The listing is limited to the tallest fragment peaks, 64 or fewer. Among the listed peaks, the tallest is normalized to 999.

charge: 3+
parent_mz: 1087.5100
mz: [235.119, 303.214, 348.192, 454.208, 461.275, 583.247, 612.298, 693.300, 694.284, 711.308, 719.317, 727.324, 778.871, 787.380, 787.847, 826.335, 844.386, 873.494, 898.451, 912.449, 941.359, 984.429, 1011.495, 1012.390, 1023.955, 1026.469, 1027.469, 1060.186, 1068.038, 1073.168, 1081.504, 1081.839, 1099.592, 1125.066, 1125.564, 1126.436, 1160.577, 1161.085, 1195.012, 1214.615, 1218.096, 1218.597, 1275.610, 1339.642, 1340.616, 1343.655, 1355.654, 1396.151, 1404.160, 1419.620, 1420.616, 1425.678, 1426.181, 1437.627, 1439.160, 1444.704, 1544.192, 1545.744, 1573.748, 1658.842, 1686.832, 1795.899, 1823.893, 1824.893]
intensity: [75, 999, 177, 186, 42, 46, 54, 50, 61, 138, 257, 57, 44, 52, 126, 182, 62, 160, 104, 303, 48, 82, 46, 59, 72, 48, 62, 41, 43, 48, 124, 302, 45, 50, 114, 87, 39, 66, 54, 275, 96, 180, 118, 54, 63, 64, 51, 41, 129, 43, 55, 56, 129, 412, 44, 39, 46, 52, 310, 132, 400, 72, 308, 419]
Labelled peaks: 303.21: y2 +KR; 454.21: y3 +C(+47.98); 583.25: y4 +E; 711.31: y5 +Q; 826.34: y6 +D; 941.36: y7 +D; 1012.39: y8 +A; 1126.44: y9 +N; 1437.63: y12 +PTL; 719.32: y12^2; 787.85: y13^2 +H; 844.39: y14^2 +L; 1023.96: y17^2 +ETE; 348.19: b3 +ALY; 461.28: b4 +L; 873.49: b7 +QQR; 1099.59: b9 +PE; 1214.62: b10 +D; 1343.66: b11 +E; 1444.70: b12 +T; 1573.75: b13 +E; 787.38: b13^2; 1686.83: b14 +L; 1823.89: b15 +H; 912.45: b15^2; 1011.50: b17^2 +PT; 1068.04: b18^2 +L; 1125.07: b19^2 +N; 1160.58: b20^2 +A; 1218.10: b21^2 +D; 1275.61: b22^2 +D; 1339.64: b23^2 +Q; 1404.16: b24^2 +E; 693.30: y5-H2O; 694.28: y5-NH3; 1419.62: y12-H2O; 778.87: b13-NH3^2; 1545.74: a13; 1658.84: a14; 1795.90: a15; 1081.50: parent-H2O^3; 1081.84: parent-NH3^3; 235.12: internal HP; 612.30: internal PTLNAD; 1125.56: b19^2+i; 1161.09: b20^2+i; 1218.60: b21^2+i; 1420.62: y12-H2O+i; 1824.89: b15+i
Match: ALYLQQRPEDETELHPTLNADDQEC(+47.98)KR 70%
Observed mass: 3259.508 Da

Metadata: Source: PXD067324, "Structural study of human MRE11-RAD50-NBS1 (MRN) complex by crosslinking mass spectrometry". The sample under study is from Homo sapiens. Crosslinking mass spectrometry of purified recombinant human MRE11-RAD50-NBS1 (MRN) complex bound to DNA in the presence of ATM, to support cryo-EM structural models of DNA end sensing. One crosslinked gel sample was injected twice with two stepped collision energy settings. Sample conditions: material: purified recombinant MRN complex with ATM and DNA; strain: Expi293F (expression host); treatment: BS3 crosslinking with 80 bp dsDNA, ATP and ATM; extract: in-gel trypsin digest. Digestion enzyme: trypsin. Tandem mass spectra were obtained on Orbitrap Exploris 480. These are deconvoluted peaks, so an ion of higher charge, the precursor included, can appear at its 1+ m/z.